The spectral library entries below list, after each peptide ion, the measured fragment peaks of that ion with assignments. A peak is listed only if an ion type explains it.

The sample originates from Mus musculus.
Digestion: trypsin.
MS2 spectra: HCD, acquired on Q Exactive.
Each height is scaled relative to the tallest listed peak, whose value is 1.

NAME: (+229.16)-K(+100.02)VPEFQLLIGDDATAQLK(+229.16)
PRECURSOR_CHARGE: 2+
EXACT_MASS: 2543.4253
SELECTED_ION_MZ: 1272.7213
120.081;0.078 immonium F
199.108;0.050 int. PE-28
227.103;0.105 int. PE
230.170;0.827 whole tag
276.134;0.029 int. FQ
374.170;0.042 int. PEF
376.276;0.456 y1
430.287;0.034 a1
458.281;1.000 b1
489.359;0.179 y2
502.230;0.068 int. PEFQ
529.354;0.170 a2
557.349;0.352 b2
600.391;0.040 y3-17
615.313;0.040 int. PEFQL
617.417;0.076 y3
654.400;0.018 b3
688.455;0.102 y4
728.394;0.018 int. PEFQLL
755.448;0.017 a4
783.443;0.081 b4
789.502;0.053 y5
860.539;0.139 y6
902.521;0.032 a5
930.513;0.040 b5
975.566;0.069 y7
1058.570;0.085 b6
1090.600;0.028 y8
1147.617;0.094 y9
1171.659;0.039 b7
1260.697;0.042 y10
1261.698;0.047 y10 13C
1284.736;0.062 b8
1373.779;0.011 y11
$$$$
Confidence: 0.90